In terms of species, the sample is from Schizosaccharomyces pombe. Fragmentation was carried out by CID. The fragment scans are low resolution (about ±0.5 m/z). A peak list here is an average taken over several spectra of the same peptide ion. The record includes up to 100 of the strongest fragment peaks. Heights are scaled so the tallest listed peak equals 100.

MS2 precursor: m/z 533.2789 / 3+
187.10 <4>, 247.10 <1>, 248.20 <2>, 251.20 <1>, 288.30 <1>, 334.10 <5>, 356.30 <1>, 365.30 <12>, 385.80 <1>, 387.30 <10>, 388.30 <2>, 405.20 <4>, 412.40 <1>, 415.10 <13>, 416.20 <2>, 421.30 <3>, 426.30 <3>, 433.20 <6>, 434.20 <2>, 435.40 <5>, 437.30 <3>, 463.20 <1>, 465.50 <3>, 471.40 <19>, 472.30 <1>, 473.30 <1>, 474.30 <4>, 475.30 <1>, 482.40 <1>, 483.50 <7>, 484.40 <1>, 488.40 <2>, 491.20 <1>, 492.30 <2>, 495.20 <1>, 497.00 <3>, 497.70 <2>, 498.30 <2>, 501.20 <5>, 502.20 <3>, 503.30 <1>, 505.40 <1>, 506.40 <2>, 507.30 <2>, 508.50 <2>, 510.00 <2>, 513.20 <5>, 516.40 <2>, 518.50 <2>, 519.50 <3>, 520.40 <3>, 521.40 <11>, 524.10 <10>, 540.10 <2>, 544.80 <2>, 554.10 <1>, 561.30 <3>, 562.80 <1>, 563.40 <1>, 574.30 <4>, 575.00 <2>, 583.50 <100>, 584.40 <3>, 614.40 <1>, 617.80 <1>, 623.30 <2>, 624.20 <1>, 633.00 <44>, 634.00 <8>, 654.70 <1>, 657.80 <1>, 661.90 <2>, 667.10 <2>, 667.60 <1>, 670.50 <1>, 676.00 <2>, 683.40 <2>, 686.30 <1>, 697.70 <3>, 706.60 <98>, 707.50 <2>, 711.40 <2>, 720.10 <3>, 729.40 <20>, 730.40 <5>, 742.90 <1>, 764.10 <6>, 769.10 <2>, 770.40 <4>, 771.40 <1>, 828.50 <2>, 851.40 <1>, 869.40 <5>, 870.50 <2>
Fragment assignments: 583.50 y11++ | 706.60 y13++ | 633.00 y12++ | 729.40 y7 | 471.40 y13+++ | 415.10 y8++ or b4-H2O | 365.30 y7++ | 433.20 b4 | 764.10 y14++ | 869.40 b8 | 730.40 y7 M+1 | 334.10 b3 | 435.40 b8++ | 770.40 b7 | 187.10 b2 | 474.30 y4 | 561.30 y5 | 676.00 b13++ | 248.20 y2 | 434.20 b4 M+1 | 870.50 b8 M+1 | 475.30 y4 M+1 | 771.40 b7 M+1
Likeliest peptide: ADFVSLHVPASPETK
Confidence in the match: very high
Elemental formula: C72H112N18O23; Monoisotopic mass: 1596.8148 Da; Explained intensity: 68%; Backbone bonds with an ion: 9 of 14; Protein's organism: Schizosaccharomyces pombe; Stretches of unproven order: S5-H7, P9-A10, P12-E13, T14-K15